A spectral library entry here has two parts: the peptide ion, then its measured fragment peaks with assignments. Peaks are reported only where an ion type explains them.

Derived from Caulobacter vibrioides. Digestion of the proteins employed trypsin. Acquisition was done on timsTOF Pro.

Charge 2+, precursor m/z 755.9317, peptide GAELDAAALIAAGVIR
258.105(9) (b3)
300.154(7) (int. LDA)
371.191(7) (b4)
468.202(5) (b5-H2O)
486.216(15) (b5)
515.323(25) (y5)
529.258(5) (a6)
539.241(5) (b6-H2O)
557.252(16) (b6)
569.337(3) (y6-NH3)
586.361(52) (y6)
600.299(4) (a7)
610.286(6) (b7-H2O)
628.292(18) (b7)
671.332(4) (a8)
699.326(26) (b8)
699.448(78) (y7)
746.920(5) (parent-H2O^2)
784.413(7) (a9)
794.393(6) (b9-H2O)
812.411(19) (b9)
812.532(72) (y8)
883.566(100) (y9)
925.489(8) (b10)
954.605(72) (y10)
1025.644(36) (y11)
1140.666(55) (y12)
1253.751(11) (y13)
Certainty: 99%

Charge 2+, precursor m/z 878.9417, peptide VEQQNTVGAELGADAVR
345.224(4) (y3)
357.174(5) (b3)
460.248(5) (y4)
531.281(3) (y5)
588.304(20) (y6)
599.284(12) (b5)
682.306(10) (b6-H2O)
683.391(5) (y7-H2O)
692.343(6) (y14-NH3^2)
700.324(9) (b6)
701.394(16) (y7)
781.381(20) (b7-H2O)
782.352(6) (b7-NH3)
799.393(24) (b7)
829.408(7) (y16^2)
830.433(21) (y8)
856.404(3) (b8)
869.937(8) (parent-H2O^2)
901.463(13) (y9)
910.404(5) (b9-NH3)
958.486(58) (y10)
1039.468(5) (b10-NH3)
1057.553(4) (y11)
1158.603(7) (y12)
1169.572(3) (b11)
1528.766(34) (y15)
1756.875(100) (parent)
Certainty: 99%